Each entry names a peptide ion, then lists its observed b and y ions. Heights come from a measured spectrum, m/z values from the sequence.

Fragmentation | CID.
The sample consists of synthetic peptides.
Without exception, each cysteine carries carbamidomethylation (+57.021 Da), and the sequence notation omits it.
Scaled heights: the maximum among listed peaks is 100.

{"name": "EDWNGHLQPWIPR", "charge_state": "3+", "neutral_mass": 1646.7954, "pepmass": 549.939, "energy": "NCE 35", "Mz": [175.119, 193.132, 245.077, 272.172, 286.171, 334.698, 385.256, 398.727, 426.685, 431.156, 455.269, 523.798, 545.199, 552.309, 571.335, 602.221, 609.331, 632.281, 668.388, 688.823, 702.370, 737.349, 739.279, 759.884, 796.446, 852.363, 909.531, 980.422, 1046.589, 1103.611], "RelativeIntensity": [1, 1, 2, 7, 1, 86, 16, 2, 20, 1, 2, 2, 1, 2, 9, 1, 24, 1, 100, 1, 18, 1, 1, 1, 3, 3, 3, 3, 1, 1], "annotation": ["y1", "y3^2", "b2", "y2", "y4^2", "y5^2", "y3", "y6^2", "b7^2", "b3", "y7^2", "y8^2", "b4", "y9^2", "y4", "b5", "y10^2", "b10^2", "y5", "b11^2", "y11^2", "b12^2", "b6", "y12^2", "y6", "b7", "y7", "b8", "y8", "y9"]}

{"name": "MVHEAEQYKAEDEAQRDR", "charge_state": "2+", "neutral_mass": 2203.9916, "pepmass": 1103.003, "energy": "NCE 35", "Mz": [368.175, 446.247, 497.218, 568.255, 574.306, 594.279, 609.297, 645.343, 697.297, 716.314, 754.858, 774.385, 780.835, 816.354, 819.379, 825.356, 854.898, 880.383, 889.412, 919.419, 958.434, 988.419, 1015.947, 1018.455, 1037.483, 1089.492, 1116.514, 1187.551, 1217.587, 1316.594, 1380.650, 1431.621, 1508.709, 1560.663, 1631.701, 1637.751, 1708.789, 1759.759, 1837.831, 1915.860], "RelativeIntensity": [5, 1, 10, 11, 1, 1, 1, 7, 20, 1, 5, 49, 1, 1, 1, 18, 50, 1, 16, 5, 3, 42, 10, 3, 2, 5, 10, 6, 5, 29, 4, 100, 7, 16, 3, 1, 1, 2, 1, 6], "annotation": ["b3", "y3", "b4", "b5", "y4", "b10^2", "y10^2", "y5", "b6", "b12^2", "y12^2", "y6", "b13^2", "b14^2", "y13^2", "b7", "y14^2", "b15^2", "y7", "y15^2", "b16^2", "b8", "b17^2", "y8", "y17^2", "y9", "b9", "b10", "y10", "b11", "y11", "b12", "y12", "b13", "b14", "y13", "y14", "b15", "y15", "b16"]}

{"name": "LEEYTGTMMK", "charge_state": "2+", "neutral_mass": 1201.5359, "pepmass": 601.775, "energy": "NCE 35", "Mz": [243.134, 278.153, 284.135, 372.177, 409.194, 416.191, 480.712, 510.241, 535.240, 545.233, 567.263, 636.288, 668.311, 693.309, 794.357, 831.374, 925.397, 960.417, 1056.438, 1089.459], "RelativeIntensity": [43, 3, 3, 17, 6, 4, 12, 5, 10, 6, 33, 10, 30, 5, 3, 36, 4, 100, 9, 5], "annotation": ["b2", "y2", "y5^2", "b3", "y3", "y7^2", "y8^2", "y4", "b4", "y9^2", "y5", "b5", "y6", "b6", "b7", "y7", "b8", "y8", "b9", "y9"]}

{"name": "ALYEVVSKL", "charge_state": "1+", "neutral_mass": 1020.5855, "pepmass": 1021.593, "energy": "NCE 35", "Mz": [347.229, 348.192, 446.297, 477.234, 545.366, 576.303, 674.408, 675.371, 762.403, 837.472, 890.498, 950.556], "RelativeIntensity": [8, 6, 21, 31, 14, 100, 6, 77, 50, 12, 33, 1], "annotation": ["y3", "b3", "y4", "b4", "y5", "b5", "y6", "b6", "b7", "y7", "b8", "y8"]}

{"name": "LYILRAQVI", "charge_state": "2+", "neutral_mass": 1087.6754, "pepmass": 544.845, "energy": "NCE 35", "Mz": [231.170, 277.155, 293.687, 330.216, 350.229, 359.229, 390.239, 406.771, 429.763, 430.266, 479.298, 488.303, 503.323, 586.367, 659.424, 699.451, 730.461, 812.535, 858.520, 957.588, 975.599], "RelativeIntensity": [32, 62, 1, 1, 1, 3, 27, 27, 21, 21, 73, 14, 12, 30, 19, 52, 6, 100, 74, 15, 4], "annotation": ["y2", "b2", "y5^2", "b5^2", "y6^2", "y3", "b3", "y7^2", "b7^2", "y4", "b8^2", "y8^2", "b4", "y5", "b5", "y6", "b6", "y7", "b7", "b8", "y8"]}

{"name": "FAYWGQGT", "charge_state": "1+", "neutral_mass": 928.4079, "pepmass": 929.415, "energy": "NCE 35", "Mz": [305.146, 362.167, 382.176, 548.246, 568.255, 625.277, 711.310, 753.336, 782.347, 810.357], "RelativeIntensity": [2, 3, 13, 45, 34, 34, 46, 100, 10, 43], "annotation": ["y3", "y4", "b3", "y5", "b4", "b5", "y6", "b6", "y7", "b7"]}

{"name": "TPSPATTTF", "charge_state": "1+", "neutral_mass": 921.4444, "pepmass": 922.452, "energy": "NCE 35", "Mz": [267.134, 286.140, 368.182, 383.193, 454.230, 469.229, 540.266, 555.277, 637.319, 656.325, 724.351, 757.373, 821.404], "RelativeIntensity": [1, 2, 1, 1, 25, 3, 1, 14, 100, 13, 36, 16, 5], "annotation": ["y2", "b3", "y3", "b4", "b5", "y4", "y5", "b6", "y6", "b7", "y7", "b8", "y8"]}

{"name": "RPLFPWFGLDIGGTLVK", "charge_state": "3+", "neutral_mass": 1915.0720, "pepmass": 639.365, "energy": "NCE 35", "Mz": [246.181, 254.161, 259.171, 306.187, 344.224, 359.265, 367.245, 399.227, 401.737, 458.279, 460.313, 472.761, 486.790, 501.271, 514.314, 517.334, 557.813, 560.324, 574.356, 611.366, 615.327, 653.364, 671.869, 687.440, 700.380, 701.890, 728.890, 775.424, 779.414, 797.446, 802.467, 831.966, 835.956, 880.493, 885.490, 915.551, 944.514, 972.572, 1001.536, 1114.620, 1119.641, 1229.647, 1305.720, 1342.731, 1402.773, 1557.821, 1670.905], "RelativeIntensity": [3, 1, 1, 1, 2, 3, 1, 6, 1, 1, 5, 20, 9, 14, 15, 30, 46, 12, 81, 6, 46, 1, 100, 27, 57, 19, 8, 1, 8, 21, 52, 2, 17, 1, 91, 9, 11, 29, 9, 2, 4, 7, 1, 1, 1, 1, 1], "annotation": ["y2", "b2", "y5^2", "b5^2", "y7^2", "y3", "b3", "b6^2", "y8^2", "y9^2", "y4", "b7^2", "y10^2", "b8^2", "b4", "y5", "b9^2", "y11^2", "y6", "b5", "b10^2", "y12^2", "b11^2", "y7", "b12^2", "y13^2", "b13^2", "y14^2", "b14^2", "b6", "y8", "y15^2", "b15^2", "y16^2", "b16^2", "y9", "b7", "y10", "b8", "b9", "y11", "b10", "y12", "b11", "y13", "b14", "b15"]}

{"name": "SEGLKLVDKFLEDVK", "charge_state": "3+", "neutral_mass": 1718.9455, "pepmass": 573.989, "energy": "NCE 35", "Mz": [181.108, 217.082, 246.181, 258.145, 274.103, 302.171, 361.208, 364.221, 375.705, 387.187, 421.735, 439.753, 485.782, 490.251, 497.266, 515.282, 546.800, 559.316, 603.335, 603.342, 615.858, 628.366, 667.390, 680.380, 723.932, 727.435, 737.893, 750.403, 752.443, 787.427, 816.964, 842.462, 878.498, 970.557, 993.525, 1092.594, 1117.625, 1205.678, 1230.709, 1359.752], "RelativeIntensity": [1, 8, 22, 1, 6, 1, 8, 1, 7, 4, 1, 10, 1, 13, 6, 3, 16, 16, 28, 28, 5, 5, 13, 7, 8, 13, 100, 30, 73, 13, 2, 18, 3, 8, 2, 1, 1, 1, 1, 1], "annotation": ["y3^2", "b2", "y2", "b5^2", "b3", "y5^2", "y3", "b7^2", "y6^2", "b4", "b8^2", "y7^2", "b9^2", "y4", "y8^2", "b5", "y9^2", "b10^2", "y5", "y10^2", "b11^2", "b6", "y11^2", "b12^2", "y12^2", "b7", "b13^2", "y6", "y13^2", "b14^2", "y14^2", "b8", "y7", "b9", "y8", "y9", "b10", "y10", "b11", "b12"]}

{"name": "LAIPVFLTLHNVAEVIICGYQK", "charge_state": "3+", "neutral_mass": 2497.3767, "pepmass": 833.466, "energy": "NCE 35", "Mz": [248.132, 275.171, 298.213, 328.147, 395.265, 438.235, 441.231, 494.334, 495.256, 553.342, 555.287, 610.364, 640.339, 641.402, 655.287, 659.898, 695.416, 697.361, 754.486, 759.938, 765.890, 768.371, 809.472, 822.432, 855.534, 866.014, 872.956, 881.455, 922.556, 968.618, 980.523, 1002.571, 1003.032, 1031.082, 1052.567, 1101.093, 1105.677, 1109.566, 1112.614, 1157.635, 1176.643, 1180.603, 1193.154, 1219.720, 1279.672, 1318.788, 1389.825, 1393.714, 1518.868, 1617.936, 1731.020, 1844.104], "RelativeIntensity": [1, 3, 2, 2, 1, 13, 2, 4, 29, 1, 4, 2, 5, 7, 55, 9, 9, 3, 9, 53, 22, 87, 100, 6, 2, 85, 5, 43, 51, 4, 14, 24, 23, 35, 4, 96, 4, 10, 39, 12, 66, 12, 2, 2, 1, 3, 3, 2, 6, 4, 2, 1], "annotation": ["y4^2", "y2", "b3", "y5^2", "b4", "y3", "y7^2", "b5", "y4", "b10^2", "y9^2", "b11^2", "y11^2", "b6", "y5", "b12^2", "b13^2", "y12^2", "b7", "b14^2", "y13^2", "y6", "b15^2", "y14^2", "b8", "b16^2", "y15^2", "y7", "b17^2", "b9", "y8", "b18^2", "y17^2", "b19^2", "y18^2", "y19^2", "b10", "y9", "b20^2", "y20^2", "b21^2", "y10", "y21^2", "b11", "y11", "b12", "b13", "y12", "b14", "b15", "b16", "b17"]}

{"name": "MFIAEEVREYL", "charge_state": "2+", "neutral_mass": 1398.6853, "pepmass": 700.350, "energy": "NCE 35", "Mz": [279.116, 295.165, 340.192, 392.200, 424.208, 463.237, 469.235, 488.750, 553.271, 561.295, 580.309, 592.280, 634.803, 634.830, 679.377, 721.323, 808.420, 820.391, 937.463, 976.492, 1008.500, 1105.535, 1121.584, 1268.598, 1268.652], "RelativeIntensity": [14, 7, 1, 12, 3, 7, 1, 4, 46, 9, 30, 9, 100, 100, 17, 8, 16, 19, 24, 22, 30, 71, 20, 10, 10], "annotation": ["b2", "y2", "y5^2", "b3", "y3", "b4", "y7^2", "b8^2", "b9^2", "y9^2", "y4", "b5", "b10^2", "y10^2", "y5", "b6", "y6", "b7", "y7", "b8", "y8", "b9", "y9", "b10", "y10"]}

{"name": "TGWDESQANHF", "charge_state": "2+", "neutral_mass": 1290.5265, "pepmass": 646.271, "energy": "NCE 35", "Mz": [303.145, 345.156, 352.162, 417.188, 460.183, 474.196, 488.225, 563.731, 567.236, 589.225, 595.747, 616.284, 676.257, 703.316, 804.316, 832.358, 875.353, 947.385, 989.396, 1126.455, 1133.465, 1190.486], "RelativeIntensity": [14, 26, 1, 21, 35, 2, 41, 63, 100, 29, 12, 32, 6, 79, 12, 49, 7, 98, 4, 7, 8, 2], "annotation": ["y2", "b3", "y6^2", "y3", "b4", "y8^2", "y4", "b10^2", "y9^2", "b5", "y10^2", "y5", "b6", "y6", "b7", "y7", "b8", "y8", "b9", "b10", "y9", "y10"]}

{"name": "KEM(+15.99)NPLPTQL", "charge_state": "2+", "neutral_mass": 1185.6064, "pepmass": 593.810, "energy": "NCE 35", "Mz": [258.145, 260.160, 308.642, 361.208, 365.184, 405.180, 413.710, 458.261, 464.234, 519.223, 528.263, 571.345, 616.276, 668.398, 729.360, 782.441, 826.413, 927.460, 929.476, 1055.519, 1058.519], "RelativeIntensity": [1, 5, 1, 2, 1, 3, 1, 78, 2, 34, 38, 5, 1, 9, 100, 3, 3, 10, 1, 1, 1], "annotation": ["b2", "y2", "b5^2", "y3", "b6^2", "b3", "b7^2", "y4", "b8^2", "b4", "b9^2", "y5", "b5", "y6", "b6", "y7", "b7", "b8", "y8", "b9", "y9"]}

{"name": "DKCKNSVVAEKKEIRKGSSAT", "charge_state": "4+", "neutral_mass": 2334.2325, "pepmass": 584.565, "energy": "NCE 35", "Mz": [191.103, 216.104, 236.133, 244.129, 245.115, 266.631, 273.828, 278.135, 278.138, 311.160, 323.652, 353.696, 359.540, 367.169, 404.160, 410.238, 416.703, 422.188, 463.250, 466.237, 468.932, 474.759, 501.954, 506.264, 532.255, 534.977, 538.807, 543.959, 550.283, 563.988, 566.277, 595.993, 602.002, 602.854, 630.324, 644.701, 646.298, 657.698, 667.375, 686.709, 694.372, 698.044, 702.894, 706.384, 715.720, 739.399, 740.742, 752.428, 758.893, 801.962, 815.435, 819.468, 832.398, 845.478, 902.500, 931.467, 948.511, 957.533, 966.547, 1002.504, 1076.606, 1131.546, 1259.641], "RelativeIntensity": [1, 1, 1, 5, 1, 1, 1, 1, 1, 1, 2, 1, 4, 4, 5, 64, 9, 2, 3, 8, 2, 1, 18, 3, 6, 4, 16, 13, 27, 19, 20, 1, 4, 13, 5, 12, 3, 7, 12, 6, 12, 80, 70, 2, 10, 94, 9, 100, 48, 11, 3, 1, 5, 6, 5, 2, 3, 3, 1, 1, 2, 3, 1], "annotation": ["y2", "b5^3", "y7^3", "b2", "b6^3", "b4^2", "y8^3", "y3", "b7^3", "b8^3", "b5^2", "y7^2", "y10^3", "b6^2", "b3", "y8^2", "b7^2", "y5", "b12^3", "b8^2", "y13^3", "y9^2", "y14^3", "b13^3", "b4", "y15^3", "y10^2", "b14^3", "y6", "y16^3", "b10^2", "b15^3", "y17^3", "y11^2", "b11^2", "y18^3", "b5", "b17^3", "y12^2", "b18^3", "b12^2", "y19^3", "y13^2", "y7", "b19^3", "b20^3", "y20^3", "y14^2", "b13^2", "y15^2", "b14^2", "y8", "b7", "y16^2", "y17^2", "b8", "y9", "b16^2", "y18^2", "b9", "y10", "b10", "b11"]}